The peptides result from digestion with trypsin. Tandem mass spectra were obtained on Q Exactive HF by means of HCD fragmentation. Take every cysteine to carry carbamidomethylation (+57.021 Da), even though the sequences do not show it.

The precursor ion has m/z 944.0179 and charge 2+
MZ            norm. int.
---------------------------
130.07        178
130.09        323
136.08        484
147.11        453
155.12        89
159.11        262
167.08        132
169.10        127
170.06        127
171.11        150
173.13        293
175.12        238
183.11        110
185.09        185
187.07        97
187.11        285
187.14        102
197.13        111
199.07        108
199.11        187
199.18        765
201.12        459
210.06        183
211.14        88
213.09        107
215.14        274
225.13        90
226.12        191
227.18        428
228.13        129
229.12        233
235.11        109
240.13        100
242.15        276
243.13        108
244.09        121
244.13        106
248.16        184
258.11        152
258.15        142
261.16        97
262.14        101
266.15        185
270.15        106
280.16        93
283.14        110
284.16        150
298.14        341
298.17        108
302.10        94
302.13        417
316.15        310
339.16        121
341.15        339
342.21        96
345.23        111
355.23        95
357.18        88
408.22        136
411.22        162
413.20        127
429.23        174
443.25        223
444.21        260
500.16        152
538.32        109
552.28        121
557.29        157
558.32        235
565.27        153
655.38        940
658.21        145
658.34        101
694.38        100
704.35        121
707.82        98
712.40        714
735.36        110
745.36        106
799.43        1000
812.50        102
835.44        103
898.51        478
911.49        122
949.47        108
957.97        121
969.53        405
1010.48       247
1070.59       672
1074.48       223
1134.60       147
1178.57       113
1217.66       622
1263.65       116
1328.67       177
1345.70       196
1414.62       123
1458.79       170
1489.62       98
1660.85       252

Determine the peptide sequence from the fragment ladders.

Precursor m/z 944.0179 at 2+ works out to 1886.021 Da neutral mass.

y series, read from the C-terminus, starting from water plus a proton (19.018):
y1 147.11: +128.09 = K
y2 248.16: +101.05 = T
y 558.32: +310.16 = residues left unassigned
y 655.38: +97.06 = P
y 712.40: +57.02 = G
y 799.43: +87.03 = S
y 898.51: +99.08 = V
y 969.53: +71.02 = A
y 1070.59: +101.06 = T
y 1217.66: +147.07 = F
y 1458.79: +241.13 = tentatively L/I + Q, order unknown
y 1660.85: +202.06 = tentatively A + M, or D + S, order unknown
Interval from the last y ion to the full peptide (MH+): 226.18 = maybe L/I + L/I

Take a proton (1.007) as the start and read the b series from the N-terminus:
b2 227.18: +226.17 = maybe L/I + L/I
b3 342.21: +115.03 = maybe D
b4 429.23: +87.02 = S

Together the steps give [226.17][115.03]S[241.13]FTAVSGP[310.16]TK, with each open stretch written as its mass.

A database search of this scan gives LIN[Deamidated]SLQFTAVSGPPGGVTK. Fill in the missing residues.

226.17 = LI (calculated 226.168)
115.03 = N[Deamidated] (calculated 115.027)
241.13 = LQ (calculated 241.143)
310.16 = PGGV (calculated 310.164)
Whole peptide: calculated 1886.015 Da, measured 1886.021.

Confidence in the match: 0.99
Ion assignments: 130.09 (y1-NH3+), 147.11 (y1+), 159.11 (internal VS-CO), 169.10 (internal VS-H2O), 171.11 (internal AV), 173.13 (internal SL-CO), 183.11 (internal SL-H2O), 187.11 (internal VS), 199.18 (a2+), 201.12 (internal SL), 226.12 (internal VSG-H2O), 227.18 (b2+), 229.12 (internal IN[Deamidated]), 240.13 (internal AVS-H2O), 242.15 (internal LQ), 244.13 (internal VSG), 248.16 (y2+), 258.15 (internal AVS), 298.14 (internal IN[Deamidated]S-H2O), 316.15 (internal IN[Deamidated]S), 339.16 (internal SGPP), 342.21 (b3+), 408.22 (internal PPGGV), 411.22 (b4-H2O+), 429.23 (b4+), 444.21 (internal N[Deamidated]SLQ), 558.32 (y6+), 655.38 (y7+), 694.38 (y8-H2O+), 712.40 (y8+), 799.43 (y9+), 898.51 (y10+), 969.53 (y11+), 1070.59 (y12+), 1217.66 (y13+), 1328.67 (y14-NH3+), 1345.70 (y14+), 1458.79 (y15+), 1660.85 (y17+)